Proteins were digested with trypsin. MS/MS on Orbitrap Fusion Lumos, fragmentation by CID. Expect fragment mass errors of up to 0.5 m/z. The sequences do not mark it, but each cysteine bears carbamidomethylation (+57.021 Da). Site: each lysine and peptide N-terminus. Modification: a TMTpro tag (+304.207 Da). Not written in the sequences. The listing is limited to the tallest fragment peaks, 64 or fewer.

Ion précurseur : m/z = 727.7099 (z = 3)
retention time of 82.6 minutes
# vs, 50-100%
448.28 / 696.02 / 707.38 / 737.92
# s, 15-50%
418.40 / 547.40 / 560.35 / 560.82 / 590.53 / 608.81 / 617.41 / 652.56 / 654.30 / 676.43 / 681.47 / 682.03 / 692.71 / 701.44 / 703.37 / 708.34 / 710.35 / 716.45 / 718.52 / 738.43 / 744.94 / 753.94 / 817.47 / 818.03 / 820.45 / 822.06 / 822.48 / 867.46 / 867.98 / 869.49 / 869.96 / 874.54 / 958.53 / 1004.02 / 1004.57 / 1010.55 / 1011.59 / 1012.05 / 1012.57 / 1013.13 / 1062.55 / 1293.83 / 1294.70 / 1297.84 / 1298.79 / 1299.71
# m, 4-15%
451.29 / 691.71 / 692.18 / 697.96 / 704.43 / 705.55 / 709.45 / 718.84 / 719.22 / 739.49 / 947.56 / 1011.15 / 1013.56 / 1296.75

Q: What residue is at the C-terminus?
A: Arginine, i.e. R.

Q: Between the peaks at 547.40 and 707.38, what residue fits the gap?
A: Delta = 159.98; match: cysteine (C) with carbamidomethylation (residue mass 160.03).

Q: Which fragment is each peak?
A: b1 = 418.40, y3 = 448.28, y4 = 547.40, b8²⁺ = 560.35, b3 or b9²⁺ = 617.41, y10²⁺ = 654.30, a4 = 676.43, b10²⁺ = 681.47, y5 = 707.38, y5 iso1 = 708.34, b11²⁺ = 737.92, b5 = 817.47, b12²⁺ = 818.03, y6 = 820.45, b13²⁺ = 867.46, b6 = 874.54, b14²⁺ = 947.56, b15²⁺ = 1004.02, y8 = 1062.55

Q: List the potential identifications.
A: LAQSLGNMNQICVCIR
Certainty: 0.99

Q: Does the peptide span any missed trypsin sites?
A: Missed sites: 0.

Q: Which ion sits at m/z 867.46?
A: The peak at m/z 867.46 is assigned to b13²⁺, which represents the first 13 residues (LAQSLGNMNQICV), charge 2+.

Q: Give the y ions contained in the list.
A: y3, y4, y5, y6, y8 and y10.

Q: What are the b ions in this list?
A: b1, b5, b6, b8, b10, b11, b12, b13, b14 and b15.